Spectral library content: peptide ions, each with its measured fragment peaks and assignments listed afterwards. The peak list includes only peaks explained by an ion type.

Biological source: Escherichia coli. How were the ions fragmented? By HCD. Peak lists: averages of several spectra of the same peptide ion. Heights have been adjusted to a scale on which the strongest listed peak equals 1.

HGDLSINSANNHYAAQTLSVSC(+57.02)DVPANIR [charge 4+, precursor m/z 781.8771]
<peak mz="101.071" i="0.050"/>[imm(Q)]  <peak mz="110.072" i="0.097"/>[imm(H)]  <peak mz="133.043" i="0.048"/>[imm(C(cam))]  <peak mz="136.076" i="0.070"/>[imm(Y)]  <peak mz="175.119" i="0.112"/>[y1]  <peak mz="195.088" i="0.052"/>[b2]  <peak mz="230.114" i="0.082"/>[int. QT]  <peak mz="248.070" i="0.065"/>[int. SC(+57.02)]  <peak mz="276.065" i="0.065"/>[int. C(+57.02)D]  <peak mz="283.141" i="0.053"/>[int. PAN]
<peak mz="285.672" i="0.136"/>[y5(2+)]  <peak mz="310.114" i="0.047"/>[b3]  <peak mz="363.097" i="0.161"/>[int. SC(+57.02)D]  <peak mz="423.197" i="0.044"/>[b4]  <peak mz="473.283" i="0.050"/>[y4]  <peak mz="553.308" i="0.053"/>[y5-NH3]  <peak mz="570.336" i="1.000"/>[y5]  <peak mz="598.941" i="0.093"/>[b17(3+)]  <peak mz="630.787" i="0.053"/>[b12(2+)]  <peak mz="665.647" i="0.067"/>[b19(3+)]
<peak mz="669.406" i="0.247"/>[y6]  <peak mz="712.319" i="0.086"/>[b13(2+)]  <peak mz="747.839" i="0.189"/>[b14(2+)]  <peak mz="784.436" i="0.237"/>[y7]  <peak mz="847.388" i="0.372"/>[b16(2+)]  <peak mz="888.906" i="0.302"/>[b17-H2O(2+)]  <peak mz="897.912" i="0.199"/>[b17(2+)]  <peak mz="944.462" i="0.271"/>[y8]  <peak mz="945.946" i="0.097"/>[b18-NH3(2+)]  <peak mz="954.449" i="0.096"/>[b18(2+)]
<peak mz="988.965" i="0.371"/>[b19-H2O(2+)]  <peak mz="997.968" i="0.103"/>[b19(2+)]  <peak mz="1031.493" i="0.466"/>[y9]  <peak mz="1038.493" i="0.077"/>[b20-H2O(2+)]  <peak mz="1130.558" i="0.067"/>[y10]  <peak mz="1217.591" i="0.117"/>[y11]  <peak mz="1228.545" i="0.067"/>[b23(2+)]
Estimated probability: 99%

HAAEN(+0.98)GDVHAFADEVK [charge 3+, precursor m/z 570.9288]
<peak mz="120.081" i="0.211"/>[imm(F)]  <peak mz="129.102" i="0.510"/>[y1-H2O]  <peak mz="130.086" i="0.535"/>[y1-NH3]  <peak mz="143.082" i="0.060"/>[int. AA]  <peak mz="147.113" i="0.646"/>[y1]  <peak mz="159.076" i="0.042"/>[int. AD-CO]  <peak mz="173.091" i="0.113"/>[int. AE-CO]  <peak mz="181.108" i="0.486"/>[a2]  <peak mz="187.071" i="0.053"/>[int. AD]  <peak mz="201.089" i="0.038"/>[int. AE]
<peak mz="209.103" i="1.000"/>[b2]  <peak mz="228.171" i="0.035"/>[y2-H2O]  <peak mz="237.135" i="0.153"/>[int. VH]  <peak mz="246.180" i="0.415"/>[y2]  <peak mz="262.130" i="0.167"/>[b3-H2O]  <peak mz="280.139" i="0.050"/>[b3]  <peak mz="288.082" i="0.043"/>[int. N(+0.98)GD]  <peak mz="357.214" i="0.073"/>[y3-H2O]  <peak mz="375.224" i="0.055"/>[y3]  <peak mz="381.186" i="0.037"/>[a4]
<peak mz="409.183" i="0.075"/>[b4]  <peak mz="524.213" i="0.039"/>[b5]  <peak mz="696.256" i="0.425"/>[b7]  <peak mz="708.354" i="0.134"/>[y6]  <peak mz="779.391" i="0.259"/>[y7]  <peak mz="916.455" i="0.113"/>[y8]
Estimated probability: 99%

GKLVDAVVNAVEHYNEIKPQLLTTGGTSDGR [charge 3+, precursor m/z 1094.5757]
<peak mz="226.120" i="0.076"/>[int. PQ]  <peak mz="232.142" i="0.371"/>[y2]  <peak mz="281.200" i="0.168"/>[b3-H2O]  <peak mz="299.210" i="0.149"/>[b3]  <peak mz="339.205" i="0.068"/>[int. PQL]  <peak mz="370.285" i="0.078"/>[a4]  <peak mz="398.279" i="0.200"/>[b4]  <peak mz="513.307" i="0.172"/>[b5]  <peak mz="584.343" i="0.130"/>[b6]  <peak mz="649.294" i="0.082"/>[y7]
<peak mz="651.839" i="0.102"/>[y13(2+)]  <peak mz="683.413" i="0.215"/>[b7]  <peak mz="715.887" i="0.141"/>[y14(2+)]  <peak mz="750.343" i="0.079"/>[y8]  <peak mz="782.482" i="0.143"/>[b8]  <peak mz="851.391" i="0.158"/>[y9]  <peak mz="869.946" i="0.141"/>[b16(2+)]  <peak mz="926.490" i="0.202"/>[b17(2+)]  <peak mz="964.477" i="0.160"/>[y10]  <peak mz="990.536" i="0.133"/>[b18(2+)]
<peak mz="1032.874" i="0.093"/>[y29(3+)]  <peak mz="1044.032" i="0.134"/>[y19(2+)]  <peak mz="1077.555" i="0.151"/>[y11]  <peak mz="1088.579" i="0.117"/>[p-H2O(3+)]  <peak mz="1108.558" i="0.103"/>[y20(2+)]  <peak mz="1158.092" i="0.121"/>[y21(2+)]  <peak mz="1193.611" i="0.101"/>[y22(2+)]  <peak mz="1250.635" i="0.261"/>[y23(2+)]  <peak mz="1300.170" i="0.326"/>[y24(2+)]  <peak mz="1302.673" i="1.000"/>[y13]
<peak mz="1349.707" i="0.197"/>[y25(2+)]  <peak mz="1385.230" i="0.204"/>[y26(2+)]  <peak mz="1430.763" i="0.143"/>[y14]  <peak mz="1442.746" i="0.348"/>[y27(2+)]  <peak mz="1492.269" i="0.176"/>[y28(2+)]
Estimated probability: 99%

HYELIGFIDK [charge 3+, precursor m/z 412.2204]
<peak mz="120.081" i="0.881"/>[imm(F)]  <peak mz="129.102" i="0.326"/>[y1-H2O]  <peak mz="130.087" i="0.279"/>[y1-NH3]  <peak mz="136.076" i="0.169"/>[imm(Y)]  <peak mz="143.118" i="0.320"/>[int. IG-CO]  <peak mz="147.113" i="0.521"/>[y1]  <peak mz="171.113" i="0.264"/>[int. IG]  <peak mz="177.102" i="0.546"/>[int. GF-CO]  <peak mz="201.123" i="0.089"/>[int. ID-CO]  <peak mz="205.097" i="0.273"/>[int. GF]
<peak mz="229.118" i="0.094"/>[int. ID]  <peak mz="244.129" i="0.137"/>[y2-H2O]  <peak mz="245.113" i="0.086"/>[y2-NH3]  <peak mz="262.140" i="0.976"/>[y2]  <peak mz="273.134" i="0.354"/>[a2]  <peak mz="293.113" i="0.104"/>[int. YE]  <peak mz="301.130" i="1.000"/>[b2]  <peak mz="375.224" i="0.456"/>[y3]  <peak mz="406.198" i="0.061"/>[int. YEL]  <peak mz="430.172" i="0.860"/>[b3]
<peak mz="433.211" i="0.056"/>[int. GFID]  <peak mz="515.261" i="0.241"/>[a4]  <peak mz="522.291" i="0.109"/>[y4]  <peak mz="525.247" i="0.087"/>[b4-H2O]  <peak mz="543.256" i="0.781"/>[b4]  <peak mz="579.314" i="0.659"/>[y5]  <peak mz="692.396" i="0.045"/>[y6]
Estimated probability: 99%